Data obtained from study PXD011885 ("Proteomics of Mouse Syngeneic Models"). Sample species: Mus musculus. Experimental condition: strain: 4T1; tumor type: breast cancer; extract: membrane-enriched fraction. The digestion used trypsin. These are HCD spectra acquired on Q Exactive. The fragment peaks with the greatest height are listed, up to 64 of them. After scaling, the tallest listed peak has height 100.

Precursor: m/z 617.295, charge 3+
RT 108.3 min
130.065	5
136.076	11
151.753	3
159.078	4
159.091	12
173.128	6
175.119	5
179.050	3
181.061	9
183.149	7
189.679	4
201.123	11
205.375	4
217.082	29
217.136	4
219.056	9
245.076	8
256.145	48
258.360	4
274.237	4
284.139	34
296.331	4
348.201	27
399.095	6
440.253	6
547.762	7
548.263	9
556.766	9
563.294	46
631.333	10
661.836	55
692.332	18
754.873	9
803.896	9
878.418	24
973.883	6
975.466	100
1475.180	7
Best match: DEPWPLHPWEPGSFR (99%)
Calculated monoisotopic mass: 1848.8584 Da; From protein: Large ribosomal subunit protein uL3m (Mrpl3, Q99N95); Location: 82-96; Taxon: Mus musculus; Order not fixed by the main ion series: D1-E2, P5-L6, P11-F14
Fragment matches:
| m/z | ion |
|---|---|
| 975.466 | y8 |
| 661.836 | y11²⁺ |
| 256.145 | internal-PW-CO |
| 563.294 | y5 |
| 284.139 | internal-PW |
| 217.082 | a2 |
| 348.201 | internal-PLH |
| 878.418 | y7 |
| 692.332 | y6 |
| 159.091 | immonium W |
| 631.333 | internal-PWPLH |
| 556.766 | y9²⁺ |
| 754.873 | y12²⁺ |
| 548.263 | y9-H2O²⁺ iso1 |
| 245.076 | b2 |
| 547.762 | y9-H2O²⁺ |
| 175.119 | y1 |